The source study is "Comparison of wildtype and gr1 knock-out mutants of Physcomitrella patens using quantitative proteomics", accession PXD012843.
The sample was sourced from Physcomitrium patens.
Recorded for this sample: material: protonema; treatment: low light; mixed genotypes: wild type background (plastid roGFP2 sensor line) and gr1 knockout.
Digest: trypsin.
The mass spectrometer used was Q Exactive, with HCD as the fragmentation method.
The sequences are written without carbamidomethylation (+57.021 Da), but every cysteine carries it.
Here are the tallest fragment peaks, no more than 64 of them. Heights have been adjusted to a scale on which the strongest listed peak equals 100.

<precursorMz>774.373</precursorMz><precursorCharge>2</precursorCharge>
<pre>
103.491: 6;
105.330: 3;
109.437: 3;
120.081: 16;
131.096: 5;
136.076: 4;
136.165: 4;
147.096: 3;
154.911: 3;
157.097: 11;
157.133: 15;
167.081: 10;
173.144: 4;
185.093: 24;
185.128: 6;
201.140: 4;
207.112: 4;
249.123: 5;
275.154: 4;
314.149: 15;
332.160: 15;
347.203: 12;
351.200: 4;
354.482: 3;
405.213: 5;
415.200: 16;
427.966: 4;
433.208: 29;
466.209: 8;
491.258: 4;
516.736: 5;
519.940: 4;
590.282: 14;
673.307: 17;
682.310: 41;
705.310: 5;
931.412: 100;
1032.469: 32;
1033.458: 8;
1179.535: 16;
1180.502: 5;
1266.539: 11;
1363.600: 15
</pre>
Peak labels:
- imm(F), 120.081
- int(PS-CO), 157.097
- a2+, 157.133
- int(PS-H2O), 167.081
- int(PS), 185.093
- b2+, 185.128
- int(FT), 249.123
- int(PSF-H2O), 314.149
- int(PSF), 332.160
- y3+, 347.203
- b4-H2O+, 351.200
- int(PSFT), 433.208
- y9++, 466.209
- y10++, 516.736
- y6+, 590.282
- y13-H2O++, 673.307
- y13++, 682.310
- y7+, 705.310
- y9+, 931.412
- y10+, 1032.469
- y11+, 1179.535
- y12+, 1266.539
- y13+, 1363.600
Top candidate: ALPSFTPEDAGDATR
Certainty: firm
Modifications: none
Share of listed intensity explained: 82%
Bond coverage: 8 of 14
Neutral mass: 1546.731 Da
Order taken from the database: A1-L2, P7-E8, A10-D12, A13-R15